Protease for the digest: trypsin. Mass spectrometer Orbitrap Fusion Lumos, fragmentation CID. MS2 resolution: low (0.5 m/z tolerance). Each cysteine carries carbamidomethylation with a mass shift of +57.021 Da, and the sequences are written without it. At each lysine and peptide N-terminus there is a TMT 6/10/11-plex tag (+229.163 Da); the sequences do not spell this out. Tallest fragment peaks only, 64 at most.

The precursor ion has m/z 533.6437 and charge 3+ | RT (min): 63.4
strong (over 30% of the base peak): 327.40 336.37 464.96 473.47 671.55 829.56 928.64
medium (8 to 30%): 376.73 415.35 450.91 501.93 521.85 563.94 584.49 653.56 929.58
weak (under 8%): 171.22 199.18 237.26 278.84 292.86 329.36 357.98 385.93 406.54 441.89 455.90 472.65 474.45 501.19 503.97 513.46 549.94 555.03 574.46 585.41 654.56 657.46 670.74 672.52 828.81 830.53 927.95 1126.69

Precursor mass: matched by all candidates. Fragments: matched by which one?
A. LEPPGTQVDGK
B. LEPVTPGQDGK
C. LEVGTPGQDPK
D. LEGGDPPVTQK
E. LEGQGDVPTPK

The peptide is LEGQGDVPTPK (E).

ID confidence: 0.99
Ion assignments: 473.47 = y2 | 237.26 = y2^2 | 574.46 = y3 | 671.55 = y4 | 336.37 = y4^2 | 385.93 = y5^2 | 657.46 = b4 | 329.36 = b4^2 | 829.56 = b6 | 415.35 = b6^2 | 928.64 = b7 | 464.96 = b7^2 | 513.46 = b8^2 | 1126.69 = b9 | 563.94 = b9^2 | 653.56 = y4-18 | 474.45 = y2 M+1 | 654.56 = y4-18 M+1 | 672.52 = y4 M+1 | 830.53 = b6 M+1 | 929.58 = b7 M+1